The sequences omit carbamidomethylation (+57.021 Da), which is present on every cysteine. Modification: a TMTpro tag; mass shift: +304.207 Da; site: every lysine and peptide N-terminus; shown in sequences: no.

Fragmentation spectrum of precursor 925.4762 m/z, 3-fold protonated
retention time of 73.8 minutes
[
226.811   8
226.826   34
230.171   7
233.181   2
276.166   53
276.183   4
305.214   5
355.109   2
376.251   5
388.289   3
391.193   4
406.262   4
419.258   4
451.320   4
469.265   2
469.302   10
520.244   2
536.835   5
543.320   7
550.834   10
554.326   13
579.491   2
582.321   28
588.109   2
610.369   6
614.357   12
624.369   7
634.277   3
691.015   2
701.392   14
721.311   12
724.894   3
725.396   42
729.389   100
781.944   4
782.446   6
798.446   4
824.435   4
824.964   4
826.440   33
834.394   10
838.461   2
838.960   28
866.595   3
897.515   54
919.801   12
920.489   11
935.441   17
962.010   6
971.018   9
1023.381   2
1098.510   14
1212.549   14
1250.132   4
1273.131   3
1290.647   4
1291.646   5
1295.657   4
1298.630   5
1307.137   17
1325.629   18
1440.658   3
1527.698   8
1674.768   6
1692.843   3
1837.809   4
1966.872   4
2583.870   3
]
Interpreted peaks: 276.166 [y2], 305.214 [intact tag], 376.251 [b1], 391.193 [y3], 469.302 [b3²⁺], 550.834 [b4²⁺], 624.369 [b5²⁺], 634.277 [y5], 721.311 [y6], 725.396 [b7²⁺], 781.944 [b8²⁺], 782.446 [b8²⁺ 13C], 834.394 [y7], 838.960 [b9²⁺], 919.801 [precursor-NH3³⁺], 920.489 [b10²⁺], 935.441 [y8], 962.010 [b11-H2O²⁺], 971.018 [b11²⁺], 1098.510 [y9], 1212.549 [y10], 1250.132 [b16²⁺], 1291.646 [b17-H2O²⁺], 1325.629 [y11], 1440.658 [y12], 1527.698 [y13], 1674.768 [y14], 1837.809 [y15], 1966.872 [y16]
Sequence: AKEYFSDLNYTLSNEDTR (prob. 99%)
Modified residues: only the fixed ones; Chemical formula: C110[13C]14H190N26[15N]4O41; Precursor mass error: +0.4 ppm; Matched intensity: 45%; Protein: Putative transferase (Bd3156, Q6MIJ9); Residues: 2-19; Observed mass: 2773.407 Da; Order taken from the database: N14-E15, T17-R18

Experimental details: Sample origin: Bdellovibrio bacteriovorus HD100. Sample details: strain: HD100 and K-12 MG1655; material: cell pellet; genotype: wild type; medium: Ca/HEPES buffer. Protease used: trypsin. Run on Orbitrap Fusion Lumos.